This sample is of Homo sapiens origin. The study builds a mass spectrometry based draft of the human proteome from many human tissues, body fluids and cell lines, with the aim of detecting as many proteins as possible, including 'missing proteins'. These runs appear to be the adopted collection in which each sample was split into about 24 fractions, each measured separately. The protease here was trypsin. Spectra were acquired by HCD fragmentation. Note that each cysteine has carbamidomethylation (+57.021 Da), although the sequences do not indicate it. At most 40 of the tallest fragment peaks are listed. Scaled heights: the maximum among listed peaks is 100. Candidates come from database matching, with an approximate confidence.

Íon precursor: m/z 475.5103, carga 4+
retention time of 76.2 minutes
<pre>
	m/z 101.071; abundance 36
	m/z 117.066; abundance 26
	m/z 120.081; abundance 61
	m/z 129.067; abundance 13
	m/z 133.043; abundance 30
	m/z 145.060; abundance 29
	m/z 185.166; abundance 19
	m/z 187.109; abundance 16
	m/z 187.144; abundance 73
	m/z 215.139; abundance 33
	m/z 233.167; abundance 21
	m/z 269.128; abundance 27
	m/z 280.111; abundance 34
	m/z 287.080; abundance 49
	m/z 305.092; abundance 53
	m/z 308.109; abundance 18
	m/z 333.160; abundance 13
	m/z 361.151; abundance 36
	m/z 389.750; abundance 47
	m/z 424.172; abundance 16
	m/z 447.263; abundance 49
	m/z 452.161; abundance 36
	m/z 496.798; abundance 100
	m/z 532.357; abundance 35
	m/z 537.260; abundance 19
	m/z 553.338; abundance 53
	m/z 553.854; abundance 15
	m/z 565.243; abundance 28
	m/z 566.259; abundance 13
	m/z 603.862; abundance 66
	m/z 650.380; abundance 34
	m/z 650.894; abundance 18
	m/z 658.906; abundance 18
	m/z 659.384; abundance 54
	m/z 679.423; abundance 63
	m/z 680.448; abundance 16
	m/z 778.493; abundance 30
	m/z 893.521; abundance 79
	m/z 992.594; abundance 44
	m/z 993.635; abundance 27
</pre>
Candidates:
* GSCFIQTLVDVFTKRK (prob. 0.99)
PTMs: only the fixed ones
Chemical formula: C85H139N23O24S
Theoretical neutral mass: 1898.0084 Da
Precursor mass error: +1.9 ppm
Matched intensity: 78%
Backbone bonds with an ion: 11 of 15
Organism: Homo sapiens
Measured neutral mass: 1898.012 Da
Peak labels:
* 532.357 = y4+
* 679.423 = y5+
* 778.493 = y6+
* 389.750 = y6++
* 893.521 = y7+
* 447.263 = y7++
* 992.594 = y8+
* 496.798 = y8++
* 553.338 = y9++
* 603.862 = y10++
* 145.060 = b2+
* 305.092 = b3+
* 452.161 = b4+
* 565.243 = b5+
* 659.384 = y11-NH3++
* 287.080 = b3-H2O+
* 117.066 = a2+
* 187.144 = internal TL-CO
* 215.139 = internal TL
* 280.111 = internal CF-CO
* 308.109 = internal CF
* 101.071 = imm(Q)
* 120.081 = imm(F)
* 133.043 = imm(C(cam))